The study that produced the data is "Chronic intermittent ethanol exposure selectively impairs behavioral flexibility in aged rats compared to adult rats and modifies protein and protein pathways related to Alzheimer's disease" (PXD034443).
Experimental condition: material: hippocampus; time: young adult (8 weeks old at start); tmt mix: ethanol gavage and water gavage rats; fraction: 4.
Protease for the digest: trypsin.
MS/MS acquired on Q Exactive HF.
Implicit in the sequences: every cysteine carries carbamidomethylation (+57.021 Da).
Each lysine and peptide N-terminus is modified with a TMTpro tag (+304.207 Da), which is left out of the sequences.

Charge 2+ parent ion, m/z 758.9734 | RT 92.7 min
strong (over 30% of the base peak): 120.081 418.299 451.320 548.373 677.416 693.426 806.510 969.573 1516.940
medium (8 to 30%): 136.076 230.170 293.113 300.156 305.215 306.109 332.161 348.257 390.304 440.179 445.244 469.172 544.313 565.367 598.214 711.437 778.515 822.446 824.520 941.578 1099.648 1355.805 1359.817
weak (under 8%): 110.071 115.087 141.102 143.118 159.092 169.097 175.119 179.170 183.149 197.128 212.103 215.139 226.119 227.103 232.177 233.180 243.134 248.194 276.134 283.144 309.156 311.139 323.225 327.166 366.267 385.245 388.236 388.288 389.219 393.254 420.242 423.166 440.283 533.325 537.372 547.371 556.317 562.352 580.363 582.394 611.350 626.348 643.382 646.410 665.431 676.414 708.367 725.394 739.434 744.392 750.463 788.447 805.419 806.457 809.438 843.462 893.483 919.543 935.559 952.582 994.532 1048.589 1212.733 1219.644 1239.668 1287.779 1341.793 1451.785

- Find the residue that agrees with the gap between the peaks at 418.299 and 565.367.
  Observed difference: 147.068. Matching residue: phenylalanine (F). Residue mass: 147.068.

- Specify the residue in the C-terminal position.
  K, lysine.

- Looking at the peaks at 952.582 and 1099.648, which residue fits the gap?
  Here the gap is 147.066, a match for phenylalanine (F) with its residue mass of 147.068.

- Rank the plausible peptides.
  LFQLYPK
Estimated confidence: 99%

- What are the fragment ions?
  120.081 (imm(F)); 136.076 (imm(Y)); 276.134 (int(FQ)); 305.215 (intact tag); 389.219 (int(FQL)); 390.304 (a(1)); 418.299 (b(1)); 451.320 (y(1)); 537.372 (a(2)); 548.373 (y(2)); 565.367 (b(2)); 665.431 (a(3)); 693.426 (b(3)); 711.437 (y(3)); 750.463 (p-NH3++); 778.515 (a(4)); 806.510 (b(4)); 824.520 (y(4)); 935.559 (y(5)-NH3); 941.578 (a(5)); 952.582 (y(5)); 969.573 (b(5)); 1099.648 (y(6)); 1516.940 (p)